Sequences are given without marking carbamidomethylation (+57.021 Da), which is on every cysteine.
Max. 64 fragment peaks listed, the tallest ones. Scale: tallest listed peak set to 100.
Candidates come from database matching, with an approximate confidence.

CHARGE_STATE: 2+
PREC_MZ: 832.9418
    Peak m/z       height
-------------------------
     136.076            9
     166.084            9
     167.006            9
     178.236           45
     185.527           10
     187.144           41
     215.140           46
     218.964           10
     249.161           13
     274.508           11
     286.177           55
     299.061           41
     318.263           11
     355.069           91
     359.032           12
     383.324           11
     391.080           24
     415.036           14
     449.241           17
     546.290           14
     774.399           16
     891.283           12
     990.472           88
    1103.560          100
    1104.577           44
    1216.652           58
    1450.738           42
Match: TLAYIISELDELER
Match confidence: 99%
Mods: none; Precursor error: +1.3 ppm; Share of listed intensity explained: 57%; Bond coverage: 7 of 13; Observed mass: 1663.869 Da; Order not fixed by the main ion series: T1-L2, S7-E8, L9-D10, E11-R14
Marked peaks: imm Y 136.076, a2 187.144, b2 215.140, b3 286.177, b4 449.241, y4 546.290, y6 774.399, y8 990.472, y9 1103.560, y10 1216.652, y12 1450.738

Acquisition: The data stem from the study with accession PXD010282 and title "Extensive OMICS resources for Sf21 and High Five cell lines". The study covers Spodoptera frugiperda and Trichoplusia ni. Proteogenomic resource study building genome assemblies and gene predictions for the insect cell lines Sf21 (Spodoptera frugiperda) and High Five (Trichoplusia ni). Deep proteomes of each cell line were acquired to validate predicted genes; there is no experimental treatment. Sample conditions: strain: High Five; material: cells; extract: tryptic peptides, high pH reversed-phase prefractionated; method: MaxQuant Andromeda peak list, HCD FTMS. The peptides result from digestion with trypsin. The peak lists were processed by MaxQuant, which moves fragments of known charge to their 1+ m/z.